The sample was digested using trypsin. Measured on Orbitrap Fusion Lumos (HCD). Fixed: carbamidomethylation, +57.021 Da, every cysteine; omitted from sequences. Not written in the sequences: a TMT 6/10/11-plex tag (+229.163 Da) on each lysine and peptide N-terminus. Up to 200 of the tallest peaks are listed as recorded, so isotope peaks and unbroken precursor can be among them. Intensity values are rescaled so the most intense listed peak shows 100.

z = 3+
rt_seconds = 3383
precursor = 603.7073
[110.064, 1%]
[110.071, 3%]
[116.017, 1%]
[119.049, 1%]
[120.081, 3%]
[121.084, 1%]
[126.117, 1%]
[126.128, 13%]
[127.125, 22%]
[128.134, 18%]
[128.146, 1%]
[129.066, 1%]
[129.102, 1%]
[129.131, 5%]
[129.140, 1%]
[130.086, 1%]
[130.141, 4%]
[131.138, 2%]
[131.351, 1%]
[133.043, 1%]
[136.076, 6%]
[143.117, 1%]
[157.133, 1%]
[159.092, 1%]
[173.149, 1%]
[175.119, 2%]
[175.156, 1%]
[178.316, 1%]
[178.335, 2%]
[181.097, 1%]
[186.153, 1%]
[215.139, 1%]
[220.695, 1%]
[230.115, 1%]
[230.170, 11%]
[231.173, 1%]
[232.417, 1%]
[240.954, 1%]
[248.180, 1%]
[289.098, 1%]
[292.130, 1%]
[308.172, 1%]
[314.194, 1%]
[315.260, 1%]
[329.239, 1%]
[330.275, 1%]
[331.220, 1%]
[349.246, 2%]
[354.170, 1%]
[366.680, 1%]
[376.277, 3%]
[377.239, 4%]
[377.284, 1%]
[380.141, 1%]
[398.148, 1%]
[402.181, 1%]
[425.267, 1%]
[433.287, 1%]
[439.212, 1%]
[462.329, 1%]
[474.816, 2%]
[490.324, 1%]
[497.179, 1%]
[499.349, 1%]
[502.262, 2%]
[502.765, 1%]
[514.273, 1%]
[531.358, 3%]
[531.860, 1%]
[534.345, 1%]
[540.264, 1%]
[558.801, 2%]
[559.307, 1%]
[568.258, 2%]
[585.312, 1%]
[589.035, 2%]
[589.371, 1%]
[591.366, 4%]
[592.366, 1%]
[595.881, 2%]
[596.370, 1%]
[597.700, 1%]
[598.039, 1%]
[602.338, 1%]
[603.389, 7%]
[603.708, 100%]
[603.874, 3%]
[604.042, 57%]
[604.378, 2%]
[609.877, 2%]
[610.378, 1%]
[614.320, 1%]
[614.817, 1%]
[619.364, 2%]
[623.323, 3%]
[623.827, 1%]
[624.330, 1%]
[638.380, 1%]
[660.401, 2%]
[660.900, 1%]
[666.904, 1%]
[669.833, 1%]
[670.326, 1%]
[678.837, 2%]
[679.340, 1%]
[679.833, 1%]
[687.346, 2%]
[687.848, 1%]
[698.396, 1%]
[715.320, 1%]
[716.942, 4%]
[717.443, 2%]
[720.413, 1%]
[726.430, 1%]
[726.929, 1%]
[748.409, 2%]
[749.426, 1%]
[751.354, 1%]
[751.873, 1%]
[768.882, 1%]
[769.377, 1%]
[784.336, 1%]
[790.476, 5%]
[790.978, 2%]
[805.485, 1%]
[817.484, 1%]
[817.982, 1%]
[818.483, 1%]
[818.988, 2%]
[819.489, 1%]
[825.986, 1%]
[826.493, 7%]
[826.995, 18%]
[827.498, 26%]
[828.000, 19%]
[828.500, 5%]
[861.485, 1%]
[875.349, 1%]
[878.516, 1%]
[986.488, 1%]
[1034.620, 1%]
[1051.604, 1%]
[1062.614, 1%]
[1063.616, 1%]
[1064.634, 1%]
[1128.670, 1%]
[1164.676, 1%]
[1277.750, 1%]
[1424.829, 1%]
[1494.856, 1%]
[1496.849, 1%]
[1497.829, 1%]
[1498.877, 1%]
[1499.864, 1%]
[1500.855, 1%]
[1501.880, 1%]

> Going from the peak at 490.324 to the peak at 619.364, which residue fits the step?
That is a gap of 129.040, so it matches glutamate (E) (residue mass 129.043).

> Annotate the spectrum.
120.081 -> immonium F, 121.084 -> immonium F M+1, 126.117 -> tag reporter, 126.128 -> tag reporter, 127.125 -> tag reporter, 128.134 -> tag reporter, 129.131 -> tag reporter, 129.140 -> tag reporter, 130.141 -> tag reporter, 131.138 -> tag reporter, 230.170 -> cleaved tag, 231.173 -> cleaved tag M+1, 349.246 -> a1, 376.277 -> y1, 377.239 -> b1, 377.284 -> y1 M+1, 462.329 -> a2, 474.816 -> y5^2, 490.324 -> b2, 531.358 -> y6^2, 531.860 -> y6^2 M+1, 534.345 -> y3, 591.366 -> y4, 592.366 -> y4 M+1, 595.881 -> y7^2, 597.700 -> p-H2O^3, 598.039 -> p-H2O^3 M+1, 603.708 -> p^3, 604.042 -> p^3 M+1, 604.378 -> p^3 M+2, 609.877 -> b6^2, 610.378 -> b6^2 M+1, 619.364 -> b3, 660.401 -> y8^2, 660.900 -> y8^2 M+1, 666.904 -> b8^2, 716.942 -> y9^2, 717.443 -> y9^2 M+1, 720.413 -> a4, 748.409 -> b4, 861.485 -> b5

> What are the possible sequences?
FIEELKGGTK
Estimated probability: 99%
Alternatives: none